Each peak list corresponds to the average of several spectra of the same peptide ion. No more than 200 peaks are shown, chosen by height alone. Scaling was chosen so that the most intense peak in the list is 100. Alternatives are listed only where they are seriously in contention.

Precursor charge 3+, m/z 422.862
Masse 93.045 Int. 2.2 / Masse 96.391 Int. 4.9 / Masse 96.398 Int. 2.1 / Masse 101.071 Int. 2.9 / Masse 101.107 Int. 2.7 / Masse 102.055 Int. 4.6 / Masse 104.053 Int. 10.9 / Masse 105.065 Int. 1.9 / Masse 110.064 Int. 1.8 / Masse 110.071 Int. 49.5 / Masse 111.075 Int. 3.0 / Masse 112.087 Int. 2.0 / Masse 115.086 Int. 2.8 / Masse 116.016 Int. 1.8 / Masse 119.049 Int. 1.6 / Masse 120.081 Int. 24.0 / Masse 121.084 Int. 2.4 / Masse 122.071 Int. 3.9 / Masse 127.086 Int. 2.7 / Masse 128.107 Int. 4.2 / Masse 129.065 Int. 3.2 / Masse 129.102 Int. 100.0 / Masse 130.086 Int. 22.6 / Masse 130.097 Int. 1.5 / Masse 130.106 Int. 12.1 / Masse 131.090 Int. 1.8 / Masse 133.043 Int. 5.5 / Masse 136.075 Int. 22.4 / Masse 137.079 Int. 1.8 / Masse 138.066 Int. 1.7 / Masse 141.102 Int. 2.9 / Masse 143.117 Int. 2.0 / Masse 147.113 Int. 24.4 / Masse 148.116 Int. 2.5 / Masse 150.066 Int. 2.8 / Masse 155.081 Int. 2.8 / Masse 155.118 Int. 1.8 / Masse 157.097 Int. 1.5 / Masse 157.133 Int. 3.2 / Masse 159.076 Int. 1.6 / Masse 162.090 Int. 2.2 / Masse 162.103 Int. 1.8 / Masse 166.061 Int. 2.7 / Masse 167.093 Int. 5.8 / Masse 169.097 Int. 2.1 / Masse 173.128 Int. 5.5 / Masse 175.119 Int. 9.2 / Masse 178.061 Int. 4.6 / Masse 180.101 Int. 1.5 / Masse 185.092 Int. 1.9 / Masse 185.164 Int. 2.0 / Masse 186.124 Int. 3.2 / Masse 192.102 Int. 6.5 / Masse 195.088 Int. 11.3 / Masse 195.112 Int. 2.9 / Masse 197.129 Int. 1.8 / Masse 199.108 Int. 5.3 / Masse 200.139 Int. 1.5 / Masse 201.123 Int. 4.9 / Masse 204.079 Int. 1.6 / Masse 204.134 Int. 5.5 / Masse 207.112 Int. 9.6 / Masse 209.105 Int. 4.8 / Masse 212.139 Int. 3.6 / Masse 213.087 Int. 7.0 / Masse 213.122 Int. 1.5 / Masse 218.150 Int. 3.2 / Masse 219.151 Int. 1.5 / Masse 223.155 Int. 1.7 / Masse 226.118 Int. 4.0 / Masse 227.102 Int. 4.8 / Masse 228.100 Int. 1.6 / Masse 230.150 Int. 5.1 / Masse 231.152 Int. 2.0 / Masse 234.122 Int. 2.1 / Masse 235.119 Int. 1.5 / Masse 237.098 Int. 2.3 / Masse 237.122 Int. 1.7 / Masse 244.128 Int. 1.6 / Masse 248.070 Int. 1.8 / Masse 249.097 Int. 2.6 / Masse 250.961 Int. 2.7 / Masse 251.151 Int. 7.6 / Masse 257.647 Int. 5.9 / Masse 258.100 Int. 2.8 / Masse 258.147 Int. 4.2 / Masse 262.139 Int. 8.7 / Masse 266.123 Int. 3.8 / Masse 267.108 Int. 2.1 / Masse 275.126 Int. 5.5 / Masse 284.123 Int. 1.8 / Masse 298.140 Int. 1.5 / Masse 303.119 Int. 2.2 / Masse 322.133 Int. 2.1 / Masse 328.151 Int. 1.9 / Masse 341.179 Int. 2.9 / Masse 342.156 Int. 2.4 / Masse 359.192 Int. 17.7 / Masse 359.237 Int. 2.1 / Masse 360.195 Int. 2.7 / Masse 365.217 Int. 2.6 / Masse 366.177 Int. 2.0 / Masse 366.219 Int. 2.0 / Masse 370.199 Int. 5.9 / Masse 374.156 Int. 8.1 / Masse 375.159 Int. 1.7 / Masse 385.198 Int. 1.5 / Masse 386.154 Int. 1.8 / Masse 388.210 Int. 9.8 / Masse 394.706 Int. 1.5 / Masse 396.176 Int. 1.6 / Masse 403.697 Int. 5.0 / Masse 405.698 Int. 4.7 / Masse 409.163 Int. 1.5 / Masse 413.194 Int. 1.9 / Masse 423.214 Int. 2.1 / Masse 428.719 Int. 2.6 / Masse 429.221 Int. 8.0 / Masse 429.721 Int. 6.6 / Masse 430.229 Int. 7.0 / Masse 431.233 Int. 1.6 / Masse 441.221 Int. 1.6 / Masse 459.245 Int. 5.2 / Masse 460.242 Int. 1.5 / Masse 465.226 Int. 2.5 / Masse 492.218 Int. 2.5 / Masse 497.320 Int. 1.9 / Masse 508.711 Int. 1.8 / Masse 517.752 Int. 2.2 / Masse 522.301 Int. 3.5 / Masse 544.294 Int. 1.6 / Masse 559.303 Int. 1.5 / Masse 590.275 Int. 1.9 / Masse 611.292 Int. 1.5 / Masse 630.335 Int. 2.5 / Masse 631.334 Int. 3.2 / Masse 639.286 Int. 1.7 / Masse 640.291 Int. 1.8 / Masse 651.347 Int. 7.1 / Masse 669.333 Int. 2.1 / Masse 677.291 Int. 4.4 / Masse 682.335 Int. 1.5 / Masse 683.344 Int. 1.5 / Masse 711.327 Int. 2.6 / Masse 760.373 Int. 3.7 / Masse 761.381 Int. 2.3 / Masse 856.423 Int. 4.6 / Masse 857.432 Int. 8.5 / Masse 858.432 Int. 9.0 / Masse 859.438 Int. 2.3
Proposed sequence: LHHAMSC(cam)APDK
Posterior probability: 99%
Lower-ranked matches: n/a
Elemental formula: C52H83N17O16S2; Calculated mass: 1265.5645 Da; Matched intensity: 41%; Bond coverage: 7 of 10; Source protein: Formate hydrogenlyase regulatory protein HycA (hycA, P0AEV4); Location: 42-52; Residues the ladder does not order: L1-H2, S6-A8
Identified fragments: 101.107 is immonium K | 104.053 is immonium M | 110.071 is immonium H | 111.075 is immonium H iso1 | 129.102 is y1-H2O | 130.086 is y1-NH3 | 130.106 is y1-H2O iso1 | 131.090 is y1-NH3 iso1 | 133.043 is immonium C(cam) | 147.113 is y1 | 148.116 is y1 iso1 | 180.101 is y3^2+ | 223.155 is a2 | 244.128 is y2-H2O | 251.151 is b2 | 262.139 is y2 | 284.123 is APD internal | 341.179 is y3-H2O | 359.192 is y3 | 360.195 is y3 iso1 | 370.199 is b3-H2O | 388.210 is b3 | 459.245 is b4 | 460.242 is b4 iso1 | 508.711 is y9^2+ | 677.291 is y6

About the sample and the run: The biological material was derived from Escherichia coli. Fragmentation type: HCD.